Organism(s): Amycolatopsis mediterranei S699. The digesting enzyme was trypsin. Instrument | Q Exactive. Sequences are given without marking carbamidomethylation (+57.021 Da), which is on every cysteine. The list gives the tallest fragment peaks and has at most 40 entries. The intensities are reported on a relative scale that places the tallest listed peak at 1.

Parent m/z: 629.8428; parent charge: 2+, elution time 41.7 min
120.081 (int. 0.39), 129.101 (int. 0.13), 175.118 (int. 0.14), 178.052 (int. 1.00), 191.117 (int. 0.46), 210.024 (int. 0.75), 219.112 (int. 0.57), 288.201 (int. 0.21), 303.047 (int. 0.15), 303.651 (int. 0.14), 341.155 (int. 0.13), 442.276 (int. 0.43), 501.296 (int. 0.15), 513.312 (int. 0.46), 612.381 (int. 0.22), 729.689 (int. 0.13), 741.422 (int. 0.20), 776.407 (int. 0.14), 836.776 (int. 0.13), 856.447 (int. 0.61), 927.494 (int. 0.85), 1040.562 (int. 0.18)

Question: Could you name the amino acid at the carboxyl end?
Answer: R, arginine.

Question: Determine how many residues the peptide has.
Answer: Its length is 12 residues.

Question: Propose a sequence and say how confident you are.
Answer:
1. AFLADEVAPVAR (confident, 99%)

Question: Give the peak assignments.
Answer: 120.08 is imm(F), 175.12 is y(1), 191.12 is a(2), 219.11 is b(2), 442.28 is y(4), 513.31 is y(5), 612.38 is y(6), 741.42 is y(7), 856.45 is y(8), 927.49 is y(9), 1040.56 is y(10)